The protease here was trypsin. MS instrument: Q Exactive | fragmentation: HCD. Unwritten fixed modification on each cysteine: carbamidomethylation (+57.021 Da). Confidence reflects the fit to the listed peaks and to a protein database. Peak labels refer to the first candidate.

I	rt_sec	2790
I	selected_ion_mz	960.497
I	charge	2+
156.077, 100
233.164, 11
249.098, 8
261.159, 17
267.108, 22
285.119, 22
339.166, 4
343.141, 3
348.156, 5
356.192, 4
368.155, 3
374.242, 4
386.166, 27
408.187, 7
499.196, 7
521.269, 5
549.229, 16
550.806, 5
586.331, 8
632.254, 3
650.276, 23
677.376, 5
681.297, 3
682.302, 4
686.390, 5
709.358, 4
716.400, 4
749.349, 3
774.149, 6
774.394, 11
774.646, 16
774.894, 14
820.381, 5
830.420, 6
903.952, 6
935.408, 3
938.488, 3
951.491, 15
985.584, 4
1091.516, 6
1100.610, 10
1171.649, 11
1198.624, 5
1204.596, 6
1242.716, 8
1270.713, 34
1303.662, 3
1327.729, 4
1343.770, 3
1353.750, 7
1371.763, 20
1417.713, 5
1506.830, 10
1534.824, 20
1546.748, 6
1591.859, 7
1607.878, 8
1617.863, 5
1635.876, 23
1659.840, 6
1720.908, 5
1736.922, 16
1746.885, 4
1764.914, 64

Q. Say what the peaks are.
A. y1+ 156.077; a2+ 233.164; b2+ 261.159; y2-H2O+ 267.108; y2+ 285.119; y3-H2O+ 368.155; b3+ 374.242; y3+ 386.166; y4+ 549.229; b9++ 550.806; b10++ 586.331; y5+ 650.276; b12-H2O++ 677.376; b12++ 686.390; y12++ 709.358; b6+ 716.400; y6+ 749.349; y7+ 820.381; y14++ 830.420; y15++ 903.952; y8+ 935.408; parent-H2O++ 951.491; b8+ 985.584; y9+ 1091.516; b9+ 1100.610; b10+ 1171.649; y10+ 1204.596; a11+ 1242.716; b11+ 1270.713; y11+ 1303.662; a12+ 1343.770; b12-H2O+ 1353.750; b12+ 1371.763; y12+ 1417.713; a13+ 1506.830; b13+ 1534.824; y13+ 1546.748; a14+ 1607.878; b14-H2O+ 1617.863; b14+ 1635.876; y14+ 1659.840; a15+ 1736.922; b15-H2O+ 1746.885; b15+ 1764.914

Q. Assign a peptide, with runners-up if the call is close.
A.
- IFLENVIRDAVTYTEH [0.99]

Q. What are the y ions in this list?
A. y1, y2, y3, y4, y5, y6, y7, y8, y9, y10, y11, y12, y13, y14 and y15.

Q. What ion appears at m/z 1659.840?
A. That's y14+ at m/z 1659.840, in other words the last 14 residues (LENVIRDAVTYTEH), charge 1+.